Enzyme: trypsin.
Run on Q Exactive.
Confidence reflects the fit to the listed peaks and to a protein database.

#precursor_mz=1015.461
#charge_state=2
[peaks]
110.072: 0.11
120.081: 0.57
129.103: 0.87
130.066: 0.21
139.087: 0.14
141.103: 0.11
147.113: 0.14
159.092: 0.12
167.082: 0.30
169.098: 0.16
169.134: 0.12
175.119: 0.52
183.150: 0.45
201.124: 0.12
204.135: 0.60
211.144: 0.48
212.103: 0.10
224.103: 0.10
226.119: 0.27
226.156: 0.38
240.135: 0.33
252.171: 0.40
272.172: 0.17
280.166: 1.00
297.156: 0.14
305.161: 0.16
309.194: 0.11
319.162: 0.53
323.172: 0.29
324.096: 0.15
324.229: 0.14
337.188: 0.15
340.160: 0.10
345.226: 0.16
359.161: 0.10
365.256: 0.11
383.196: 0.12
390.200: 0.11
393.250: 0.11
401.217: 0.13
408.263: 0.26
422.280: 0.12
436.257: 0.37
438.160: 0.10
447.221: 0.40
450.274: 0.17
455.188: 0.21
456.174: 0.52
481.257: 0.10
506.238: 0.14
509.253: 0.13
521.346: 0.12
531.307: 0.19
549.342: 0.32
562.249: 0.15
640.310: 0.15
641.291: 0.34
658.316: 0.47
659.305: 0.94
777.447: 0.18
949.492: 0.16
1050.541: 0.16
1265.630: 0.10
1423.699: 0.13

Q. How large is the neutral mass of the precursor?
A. A neutral mass of 2028.907 Da follows from (m/z − 1.00728) × 2.

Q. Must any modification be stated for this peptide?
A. The answer is yes: cyclisation to pyroglutamate on the N-terminus and phosphorylation on T3.

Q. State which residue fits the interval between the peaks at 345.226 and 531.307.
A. The gap amounts to 186.081; the matching residue is tryptophan (W) at residue mass 186.079.

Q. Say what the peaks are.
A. 175.119 [y1 +R], 345.226 [y3 +AV], 531.307 [y4 +W], 777.447 [y6 +FV], 949.492 [y8 +GD], 1050.541 [y9 +T], 1265.630 [y11 +SQ], 1423.699 [y13 +GT], 240.135 [b2 +(pyro)-QK], 323.172 [b3-H3PO4], 509.253 [b4-H3PO4], 120.081 [F immonium], 159.092 [W immonium]

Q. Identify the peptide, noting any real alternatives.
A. (pyro)-QKT(ph)WGTSQTGDFVWAVR, 98%

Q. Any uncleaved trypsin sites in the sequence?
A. 1: after K2.